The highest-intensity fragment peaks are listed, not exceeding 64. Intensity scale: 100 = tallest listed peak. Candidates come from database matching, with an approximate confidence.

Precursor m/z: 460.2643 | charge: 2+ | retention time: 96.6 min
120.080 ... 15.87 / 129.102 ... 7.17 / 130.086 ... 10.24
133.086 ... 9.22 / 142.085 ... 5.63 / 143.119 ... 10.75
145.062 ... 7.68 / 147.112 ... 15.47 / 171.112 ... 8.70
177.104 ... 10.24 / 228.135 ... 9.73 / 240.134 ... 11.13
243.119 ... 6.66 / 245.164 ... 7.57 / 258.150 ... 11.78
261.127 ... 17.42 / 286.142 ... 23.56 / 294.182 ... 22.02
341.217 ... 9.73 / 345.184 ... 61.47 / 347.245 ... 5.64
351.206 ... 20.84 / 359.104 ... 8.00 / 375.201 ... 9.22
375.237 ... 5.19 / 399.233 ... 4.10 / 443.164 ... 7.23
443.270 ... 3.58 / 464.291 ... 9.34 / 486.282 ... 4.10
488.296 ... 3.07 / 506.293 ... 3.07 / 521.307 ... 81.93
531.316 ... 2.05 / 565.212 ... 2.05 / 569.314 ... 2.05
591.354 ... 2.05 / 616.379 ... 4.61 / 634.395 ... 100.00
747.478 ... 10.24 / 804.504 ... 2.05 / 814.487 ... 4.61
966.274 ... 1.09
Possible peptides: {"DGILGLGFK": "99%"}
Molecular formula: C43H70N10O12
Theoretical neutral mass: 918.5175 Da
Explained intensity: 65%
Bond coverage: 8 of 8
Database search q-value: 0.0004
Neutral mass: 918.514 Da
Termini: one end was not made by the enzyme
Order not fixed by the main ion series: none
Peak labels:
120.080 ... 15.87 imm. F / 129.102 ... 7.17 y1-H2O / 130.086 ... 10.24 y1-NH3
133.086 ... 9.22 unknown / 142.085 ... 5.63 unknown / 143.119 ... 10.75 internal GI-CO
145.062 ... 7.68 a2 / 147.112 ... 15.47 y1 / 171.112 ... 8.70 internal GI
177.104 ... 10.24 unknown / 228.135 ... 9.73 internal GLG / 240.134 ... 11.13 unknown
243.119 ... 6.66 unknown / 245.164 ... 7.57 unknown / 258.150 ... 11.78 a3
261.127 ... 17.42 unknown / 286.142 ... 23.56 b3 / 294.182 ... 22.02 y2
341.217 ... 9.73 internal GILG / 345.184 ... 61.47 unknown / 347.245 ... 5.64 unknown
351.206 ... 20.84 y3 / 359.104 ... 8.00 unknown / 375.201 ... 9.22 unknown
375.237 ... 5.19 unknown / 399.233 ... 4.10 unknown / 443.164 ... 7.23 unknown
443.270 ... 3.58 unknown / 464.291 ... 9.34 y4 / 486.282 ... 4.10 unknown
488.296 ... 3.07 unknown / 506.293 ... 3.07 unknown / 521.307 ... 81.93 y5
531.316 ... 2.05 unknown / 565.212 ... 2.05 unknown / 569.314 ... 2.05 unknown
591.354 ... 2.05 unknown / 616.379 ... 4.61 unknown / 634.395 ... 100.00 y6
747.478 ... 10.24 y7 / 804.504 ... 2.05 y8 / 814.487 ... 4.61 unknown
966.274 ... 1.09 unknown

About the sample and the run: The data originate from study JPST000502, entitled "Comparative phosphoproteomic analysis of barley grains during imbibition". Sample details: organism: Hordeum vulgare; strain: Golden Promise; material: embryo; extract: phosphopeptide enrichment (HAMMOC, titania). Enzymatic digestion was performed using trypsin. Instrument of acquisition: TripleTOF 5600.